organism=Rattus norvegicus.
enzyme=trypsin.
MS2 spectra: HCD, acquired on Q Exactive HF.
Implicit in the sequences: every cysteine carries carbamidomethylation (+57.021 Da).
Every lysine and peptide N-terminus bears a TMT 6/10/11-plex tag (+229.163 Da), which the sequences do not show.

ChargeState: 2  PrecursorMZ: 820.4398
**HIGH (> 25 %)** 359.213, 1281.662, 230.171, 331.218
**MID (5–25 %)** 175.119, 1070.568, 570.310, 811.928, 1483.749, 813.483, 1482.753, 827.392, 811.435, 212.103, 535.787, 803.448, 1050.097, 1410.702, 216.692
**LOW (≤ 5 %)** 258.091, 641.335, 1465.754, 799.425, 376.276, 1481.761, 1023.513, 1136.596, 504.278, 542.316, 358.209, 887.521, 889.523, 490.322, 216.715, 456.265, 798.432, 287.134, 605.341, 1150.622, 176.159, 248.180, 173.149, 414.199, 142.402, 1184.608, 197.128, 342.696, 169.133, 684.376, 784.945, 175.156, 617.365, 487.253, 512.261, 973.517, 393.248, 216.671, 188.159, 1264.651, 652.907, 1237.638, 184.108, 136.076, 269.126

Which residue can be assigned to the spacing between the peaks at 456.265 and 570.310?
A difference of 114.045 is observed; it matches asparagine (N), residue mass 114.043.

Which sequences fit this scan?
EPNPCPVITVER - 0.99

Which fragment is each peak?
b1 (359.213), y11 (1281.662), whole tag (230.171), a1 (331.218), y1 (175.119), y9 (1070.568), b3 (570.310), precursor-NH3 2+ (811.928), y7 (813.483), b5 (827.392), precursor-H2O 2+ (811.435), internal PN (212.103), y9 2+ (535.787), internal PC (258.091), y11 2+ (641.335), b11 (1465.754), b7 (1023.513), b8 (1136.596), y4 (504.278), a3 (542.316), b2 (456.265), y2-NH3 (287.134), y10 (1184.608), internal PV (197.128), internal PV-CO (169.133), y5 (617.365), y8 (973.517), b9 (1237.638), internal PN-CO (184.108)

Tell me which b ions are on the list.
b1, b2, b3, b5, b7, b8, b9 and b11.

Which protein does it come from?
RCG55996 (rCG_55996, A6IAZ6), residues 522 to 533; the same sequence is also encoded elsewhere (other genes: 1).